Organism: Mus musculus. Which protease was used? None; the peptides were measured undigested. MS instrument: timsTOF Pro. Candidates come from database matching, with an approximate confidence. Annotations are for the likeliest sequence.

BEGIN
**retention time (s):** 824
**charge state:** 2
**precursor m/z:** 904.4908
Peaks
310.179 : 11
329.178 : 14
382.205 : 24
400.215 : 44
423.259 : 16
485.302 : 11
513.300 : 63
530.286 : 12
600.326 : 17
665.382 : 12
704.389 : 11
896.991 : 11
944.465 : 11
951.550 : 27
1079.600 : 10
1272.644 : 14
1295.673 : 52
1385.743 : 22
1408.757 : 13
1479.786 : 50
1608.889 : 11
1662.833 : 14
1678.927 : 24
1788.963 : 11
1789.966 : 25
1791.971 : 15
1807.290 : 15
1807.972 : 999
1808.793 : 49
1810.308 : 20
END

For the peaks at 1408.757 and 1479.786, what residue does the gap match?
The residue matching the gap of 71.029 is alanine (A), residue mass 71.037.

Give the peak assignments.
{"y2": 310.179, "y3": 423.259, "y5": 665.382, "y8": 951.550, "y9": 1079.600, "y11": 1295.673, "y12": 1408.757, "y13": 1479.786, "y15": 1678.927, "b3": 329.178, "b4": 400.215, "b5": 513.300, "b6": 600.326, "b12": 1272.644, "b13": 1385.743, "b4-18": 382.205, "a5": 485.302, "p": 1807.972}

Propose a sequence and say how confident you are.
(ac)-SAKAISEQTGKELLYK (prob. 0.99)

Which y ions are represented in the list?
y2, y3, y5, y8, y9, y11, y12, y13 and y15.